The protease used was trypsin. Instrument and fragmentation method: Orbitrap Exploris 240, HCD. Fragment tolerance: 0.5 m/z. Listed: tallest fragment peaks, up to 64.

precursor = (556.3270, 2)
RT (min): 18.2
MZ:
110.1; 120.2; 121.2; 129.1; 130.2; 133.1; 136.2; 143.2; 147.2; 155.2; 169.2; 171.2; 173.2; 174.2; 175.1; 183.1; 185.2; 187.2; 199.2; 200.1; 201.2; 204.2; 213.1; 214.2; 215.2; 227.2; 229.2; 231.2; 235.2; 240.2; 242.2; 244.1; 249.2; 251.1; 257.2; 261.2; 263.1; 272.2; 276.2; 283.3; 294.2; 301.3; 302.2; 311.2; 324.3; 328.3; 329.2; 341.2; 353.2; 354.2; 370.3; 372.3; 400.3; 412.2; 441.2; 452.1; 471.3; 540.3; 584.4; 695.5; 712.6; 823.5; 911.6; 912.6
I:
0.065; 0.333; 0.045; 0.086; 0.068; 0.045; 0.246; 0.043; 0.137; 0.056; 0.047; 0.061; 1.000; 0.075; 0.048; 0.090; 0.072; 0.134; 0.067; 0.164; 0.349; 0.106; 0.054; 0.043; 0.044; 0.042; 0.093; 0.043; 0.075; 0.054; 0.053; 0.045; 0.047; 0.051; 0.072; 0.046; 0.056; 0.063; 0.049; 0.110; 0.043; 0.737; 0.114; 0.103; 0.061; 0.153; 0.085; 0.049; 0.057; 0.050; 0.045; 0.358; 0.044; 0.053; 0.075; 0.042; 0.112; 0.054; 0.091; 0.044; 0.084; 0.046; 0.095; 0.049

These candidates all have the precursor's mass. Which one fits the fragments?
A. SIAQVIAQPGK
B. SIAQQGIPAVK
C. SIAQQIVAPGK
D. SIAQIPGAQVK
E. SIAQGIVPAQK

Option C. The counts of b and y ions that match are 9 for A, 7 for B, 11 for C, 6 for D and 7 for E.

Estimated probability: 0.99
Peak annotations: 129.1 (y1-H2O); 147.2 (y1); 173.2 (a2); 183.1 (b2-H2O); 187.2 (y2-NH3); 201.2 (b2); 204.2 (y2); 272.2 (b3); 283.3 (y3-H2O); 301.3 (y3); 372.3 (y4); 400.3 (b4); 471.3 (y5); 584.4 (y6); 695.5 (y7-NH3); 712.6 (y7); 823.5 (y8-NH3); 911.6 (y9); 912.6 (y9 iso1)